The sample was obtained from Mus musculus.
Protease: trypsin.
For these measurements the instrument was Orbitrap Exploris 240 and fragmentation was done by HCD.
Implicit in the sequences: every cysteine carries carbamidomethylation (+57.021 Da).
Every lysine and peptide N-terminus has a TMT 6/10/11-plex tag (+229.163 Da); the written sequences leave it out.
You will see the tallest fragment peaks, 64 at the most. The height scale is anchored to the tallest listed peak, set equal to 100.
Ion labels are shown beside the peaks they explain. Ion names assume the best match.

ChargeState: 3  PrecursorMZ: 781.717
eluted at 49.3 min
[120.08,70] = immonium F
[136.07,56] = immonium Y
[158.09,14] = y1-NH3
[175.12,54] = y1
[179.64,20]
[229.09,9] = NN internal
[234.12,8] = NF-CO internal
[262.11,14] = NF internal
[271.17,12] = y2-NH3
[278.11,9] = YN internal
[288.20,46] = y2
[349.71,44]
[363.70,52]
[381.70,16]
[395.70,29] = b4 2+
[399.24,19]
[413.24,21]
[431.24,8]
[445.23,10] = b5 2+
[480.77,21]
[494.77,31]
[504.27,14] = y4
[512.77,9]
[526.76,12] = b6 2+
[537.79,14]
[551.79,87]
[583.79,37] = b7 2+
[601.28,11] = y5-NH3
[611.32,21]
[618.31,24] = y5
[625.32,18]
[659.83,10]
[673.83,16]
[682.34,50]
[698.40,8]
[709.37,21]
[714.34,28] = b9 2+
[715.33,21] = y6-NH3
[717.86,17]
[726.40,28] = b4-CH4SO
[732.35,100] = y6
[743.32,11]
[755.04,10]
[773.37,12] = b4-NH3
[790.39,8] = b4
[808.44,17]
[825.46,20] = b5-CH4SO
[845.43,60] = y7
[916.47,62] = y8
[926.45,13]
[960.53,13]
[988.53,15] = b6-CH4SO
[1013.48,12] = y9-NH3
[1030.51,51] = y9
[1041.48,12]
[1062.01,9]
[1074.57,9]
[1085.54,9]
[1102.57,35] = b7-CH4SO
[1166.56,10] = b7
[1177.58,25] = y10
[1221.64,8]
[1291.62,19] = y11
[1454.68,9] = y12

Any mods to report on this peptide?
Yes, it bears oxidation on M2.

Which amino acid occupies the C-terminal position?
R = arginine.

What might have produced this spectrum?
1) RM(+15.99)QEVYNFNAINNSEIR: very strong

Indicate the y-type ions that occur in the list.
y1, y2, y4, y5, y6, y7, y8, y9, y10, y11 and y12.

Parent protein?
Leukotriene A-4 hydrolase (Lta4h, P24527), residues 520 to 536.

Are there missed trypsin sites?
The chain stayed uncut after R1, which makes 1.